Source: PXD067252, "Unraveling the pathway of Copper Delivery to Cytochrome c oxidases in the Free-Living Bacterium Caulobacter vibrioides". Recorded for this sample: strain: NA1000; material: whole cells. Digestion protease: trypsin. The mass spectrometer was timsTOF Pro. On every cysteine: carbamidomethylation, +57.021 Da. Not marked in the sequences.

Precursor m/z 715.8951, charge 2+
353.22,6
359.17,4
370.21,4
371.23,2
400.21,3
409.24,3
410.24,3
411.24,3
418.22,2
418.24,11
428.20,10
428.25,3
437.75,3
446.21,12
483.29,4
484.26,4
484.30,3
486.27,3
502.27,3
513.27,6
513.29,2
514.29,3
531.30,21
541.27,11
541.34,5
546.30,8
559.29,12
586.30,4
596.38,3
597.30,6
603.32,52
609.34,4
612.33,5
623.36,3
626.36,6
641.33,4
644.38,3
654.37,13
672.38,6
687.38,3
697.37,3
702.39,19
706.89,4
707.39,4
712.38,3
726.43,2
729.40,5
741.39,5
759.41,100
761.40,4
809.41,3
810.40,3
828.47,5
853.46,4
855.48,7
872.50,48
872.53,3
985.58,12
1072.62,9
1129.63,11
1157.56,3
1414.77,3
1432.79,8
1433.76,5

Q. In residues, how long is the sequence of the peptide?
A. Length: 15 residues.

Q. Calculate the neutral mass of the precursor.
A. 1429.776 Da, found by subtracting 1.00728 from the m/z and multiplying the difference by 2.

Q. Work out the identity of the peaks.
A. y(8) (759.41) | y(6) (603.32) | y(9) (872.50) | a(6) (531.30) | y(7) (702.39) | b(7)-H2O (654.37) | y(10) (985.58) | b(5) (446.21) | b(6) (559.29) | y(4) (418.24) | y(12) (1129.63) | b(6)-H2O (541.27) | b(5)-H2O (428.20) | y(11) (1072.62) | y(5) (546.30) | y(9)-NH3 (855.48) | b(7) (672.38) | y(8)-H2O (741.39) | b(8) (729.40) | b(9) (828.47) | p-H2O^2+i (707.39) | p-H2O^2 (706.89) | b(4) (359.17) | y(6)-NH3 (586.30) | a(7) (644.38) | GSLL internal (371.23)

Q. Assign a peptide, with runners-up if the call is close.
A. LGMGSLLGVGQGSVR - 99%

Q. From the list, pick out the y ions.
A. y4, y5, y6, y7, y8, y9, y10, y11 and y12.

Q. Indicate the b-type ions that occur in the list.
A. b4, b5, b6, b7, b8 and b9.

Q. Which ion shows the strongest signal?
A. The peak at m/z 759.41 is the ion y(8), which here means the last 8 residues (GVGQGSVR), charge 1+.